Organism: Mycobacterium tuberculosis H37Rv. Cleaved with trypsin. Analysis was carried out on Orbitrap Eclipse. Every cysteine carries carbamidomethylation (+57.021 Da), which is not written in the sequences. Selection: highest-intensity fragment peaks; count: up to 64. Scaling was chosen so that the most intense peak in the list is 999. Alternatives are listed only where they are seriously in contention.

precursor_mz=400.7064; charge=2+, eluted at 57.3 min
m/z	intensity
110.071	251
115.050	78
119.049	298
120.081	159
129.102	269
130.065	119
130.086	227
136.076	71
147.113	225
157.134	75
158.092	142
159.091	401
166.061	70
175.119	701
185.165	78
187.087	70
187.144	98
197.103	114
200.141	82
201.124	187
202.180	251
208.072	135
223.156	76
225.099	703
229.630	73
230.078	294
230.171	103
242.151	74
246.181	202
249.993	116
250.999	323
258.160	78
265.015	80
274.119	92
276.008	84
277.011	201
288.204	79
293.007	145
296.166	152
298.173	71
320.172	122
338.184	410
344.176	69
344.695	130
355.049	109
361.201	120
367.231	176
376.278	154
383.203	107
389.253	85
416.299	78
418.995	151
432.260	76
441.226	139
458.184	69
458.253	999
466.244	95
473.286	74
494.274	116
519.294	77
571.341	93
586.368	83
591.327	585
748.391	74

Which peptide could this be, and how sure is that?
1) GGDIPWR, probability 0.90
2) GGDLPWR, probability 0.05
These differ only by I and L, which have the same mass.

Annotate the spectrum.
115.05 -> b2, 158.09 -> y1-NH3, 159.09 -> imm. W, 175.12 -> y1, 230.08 -> b3, 344.18 -> y2-NH3, 361.20 -> y2, 441.23 -> y3-NH3, 458.25 -> y3, 571.34 -> y4

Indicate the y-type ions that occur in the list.
y1, y2, y3 and y4.

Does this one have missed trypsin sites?
No missed sites.